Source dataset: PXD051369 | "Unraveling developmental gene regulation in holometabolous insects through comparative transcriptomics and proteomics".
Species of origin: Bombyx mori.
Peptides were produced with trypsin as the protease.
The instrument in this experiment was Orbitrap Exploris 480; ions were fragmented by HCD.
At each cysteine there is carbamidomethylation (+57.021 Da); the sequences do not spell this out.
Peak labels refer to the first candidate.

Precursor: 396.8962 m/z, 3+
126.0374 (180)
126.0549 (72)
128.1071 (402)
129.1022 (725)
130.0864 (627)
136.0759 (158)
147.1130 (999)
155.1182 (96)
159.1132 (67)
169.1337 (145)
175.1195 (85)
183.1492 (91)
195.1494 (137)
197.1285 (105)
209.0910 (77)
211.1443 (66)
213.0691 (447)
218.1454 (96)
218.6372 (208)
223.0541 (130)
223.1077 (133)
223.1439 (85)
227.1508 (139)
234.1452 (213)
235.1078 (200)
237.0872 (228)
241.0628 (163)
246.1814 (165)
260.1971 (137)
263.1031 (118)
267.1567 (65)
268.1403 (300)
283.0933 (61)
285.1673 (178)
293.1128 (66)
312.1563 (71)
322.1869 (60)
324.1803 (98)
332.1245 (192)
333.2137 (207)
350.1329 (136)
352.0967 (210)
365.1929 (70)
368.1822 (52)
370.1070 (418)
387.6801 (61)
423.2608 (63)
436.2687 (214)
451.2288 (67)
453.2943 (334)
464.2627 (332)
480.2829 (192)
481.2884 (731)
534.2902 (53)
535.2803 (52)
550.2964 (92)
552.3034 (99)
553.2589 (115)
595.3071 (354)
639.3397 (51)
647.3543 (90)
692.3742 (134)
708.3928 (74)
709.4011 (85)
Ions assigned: 147.1130 [y1 +K], 246.1814 [y2 +V], 333.2137 [y3 +S], 480.2829 [y4 +F], 595.3071 [y5 +D], 708.3928 [y6 +I], 285.1673 [b2 +QR], 481.2884 [b4 +PV], 709.4011 [b6 +ID], 129.1022 [y1-H2O], 130.0864 [y1-NH3], 267.1567 [b2-H2O], 268.1403 [b2-NH3], 365.1929 [b3-NH3], 464.2627 [b4-NH3], 692.3742 [b6-NH3], 453.2943 [a4], 332.1245 [DFS-H2O internal], 350.1329 [DFS internal]
Rank 1: QRPVIDFSVK (secure)
PTMs: none; Precursor mass error: +0.4 ppm; Source protein: Methenyltetrahydrofolate synthase domain-containing protein (A0A8R2AK25); Location: 354-363; Taxon: Bombyx mori; Measured neutral mass: 1187.667 Da; Stretches of unproven order: Q1-R2, P3-V4